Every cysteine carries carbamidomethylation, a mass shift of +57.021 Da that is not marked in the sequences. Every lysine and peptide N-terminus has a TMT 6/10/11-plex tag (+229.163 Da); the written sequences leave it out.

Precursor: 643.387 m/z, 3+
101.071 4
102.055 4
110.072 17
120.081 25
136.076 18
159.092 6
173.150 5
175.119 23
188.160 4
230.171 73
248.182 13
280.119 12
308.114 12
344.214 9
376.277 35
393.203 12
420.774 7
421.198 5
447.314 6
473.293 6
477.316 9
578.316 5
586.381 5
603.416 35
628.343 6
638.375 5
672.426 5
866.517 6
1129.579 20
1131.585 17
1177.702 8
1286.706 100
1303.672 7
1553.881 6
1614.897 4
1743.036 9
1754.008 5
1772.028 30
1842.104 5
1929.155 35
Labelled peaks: 102.055 (Imm-E) | 120.081 (Imm-F) | 230.171 (intact tag) | 344.214 (b1) | 376.277 (y1) | 473.293 (y2-H2O) | 578.316 (b3) | 638.375 (y3) | 1177.702 (b6)
ID: NFSIKEIFDK, high
Calculated mass: 1927.1387 Da; Intensity explained: 27%; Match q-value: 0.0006; Protein match: Bifunctional epoxide hydrolase 2 (EPHX2, P34913); Organism: Homo sapiens; Observed mass: 1927.139 Da; Order not shown by the fragments: F2-S3, I4-E6, F8-D9

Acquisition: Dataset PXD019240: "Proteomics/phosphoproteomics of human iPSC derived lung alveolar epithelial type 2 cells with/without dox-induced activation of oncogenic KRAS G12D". Sample source (organism): Homo sapiens. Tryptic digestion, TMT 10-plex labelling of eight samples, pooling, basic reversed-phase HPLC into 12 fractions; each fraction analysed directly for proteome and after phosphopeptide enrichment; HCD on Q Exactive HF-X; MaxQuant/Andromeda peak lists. Sample details: strain: iPSC line with NKX2-1 GFP and SFTPC tdTomato reporters; material: iPSC-derived alveolar epithelial type 2 cells; genotype: doxycycline-inducible KRAS G12D in AAVS1; extract: whole proteome; tmt mix: doxycycline vs vehicle. The peptides come from proteins digested with trypsin. Source instrument: Q Exactive HF-X. Fragments with a clear isotope pattern were recalculated as singly charged ions.